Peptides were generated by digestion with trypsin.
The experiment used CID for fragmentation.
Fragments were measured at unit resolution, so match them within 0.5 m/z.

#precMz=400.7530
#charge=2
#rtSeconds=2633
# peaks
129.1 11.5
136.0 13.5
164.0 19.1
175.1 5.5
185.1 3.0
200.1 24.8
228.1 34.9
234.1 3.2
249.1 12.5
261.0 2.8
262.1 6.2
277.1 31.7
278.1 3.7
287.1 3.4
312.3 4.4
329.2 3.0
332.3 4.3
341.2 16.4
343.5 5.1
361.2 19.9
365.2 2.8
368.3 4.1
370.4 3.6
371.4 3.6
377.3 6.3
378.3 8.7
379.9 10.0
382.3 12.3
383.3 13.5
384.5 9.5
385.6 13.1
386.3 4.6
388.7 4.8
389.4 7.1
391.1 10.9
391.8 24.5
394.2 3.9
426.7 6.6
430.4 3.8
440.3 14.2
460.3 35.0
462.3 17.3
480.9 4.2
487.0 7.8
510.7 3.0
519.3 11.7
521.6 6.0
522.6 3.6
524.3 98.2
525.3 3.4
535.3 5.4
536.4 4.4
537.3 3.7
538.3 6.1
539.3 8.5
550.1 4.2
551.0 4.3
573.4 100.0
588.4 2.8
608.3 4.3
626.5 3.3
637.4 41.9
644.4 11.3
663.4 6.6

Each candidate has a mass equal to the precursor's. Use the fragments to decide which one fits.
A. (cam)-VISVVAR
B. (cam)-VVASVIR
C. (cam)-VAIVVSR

Answer: C, (cam)-VAIVVSR. Counting the matched b and y ions gives 3 for A, 3 for B and 12 for C.

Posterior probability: 0.85
Peak identities:
ion	m/z
a1	129.1
y1	175.1
a2	200.1
b2	228.1
y2	262.1
b3	341.2
y3	361.2
p-18^2+	391.8
b4	440.3
y4	460.3
b5	539.3
y5	573.4
b6-18	608.3
y6	644.4